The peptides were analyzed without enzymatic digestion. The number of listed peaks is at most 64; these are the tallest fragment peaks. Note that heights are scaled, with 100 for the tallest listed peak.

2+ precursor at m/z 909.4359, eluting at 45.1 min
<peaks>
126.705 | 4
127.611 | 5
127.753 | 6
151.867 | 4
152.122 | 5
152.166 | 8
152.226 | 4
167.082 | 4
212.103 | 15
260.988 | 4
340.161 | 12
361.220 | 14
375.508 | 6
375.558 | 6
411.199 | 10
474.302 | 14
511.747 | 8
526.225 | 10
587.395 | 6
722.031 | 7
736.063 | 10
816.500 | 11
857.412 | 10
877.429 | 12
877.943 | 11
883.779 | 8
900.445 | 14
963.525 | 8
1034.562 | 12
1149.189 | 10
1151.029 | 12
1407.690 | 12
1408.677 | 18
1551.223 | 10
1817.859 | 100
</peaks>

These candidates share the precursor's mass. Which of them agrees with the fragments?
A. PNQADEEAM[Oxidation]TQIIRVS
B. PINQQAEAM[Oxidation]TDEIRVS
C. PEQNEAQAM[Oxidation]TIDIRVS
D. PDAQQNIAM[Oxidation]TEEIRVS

Choice A (PNQADEEAM[Oxidation]TQIIRVS). Matched ions (b and y): 11 for A, 2 for B, 2 for C and 2 for D.

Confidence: firm, 99%
Annotated peaks: 1817.86 [precursor], 212.10 [b2], 474.30 [y4], 361.22 [y3], 900.45 [precursor-H2O++], 1407.69 [y12], 1034.56 [y9], 340.16 [b3], 816.50 [y7], 411.20 [b4], 526.23 [b5], 963.53 [y8], 587.40 [y5]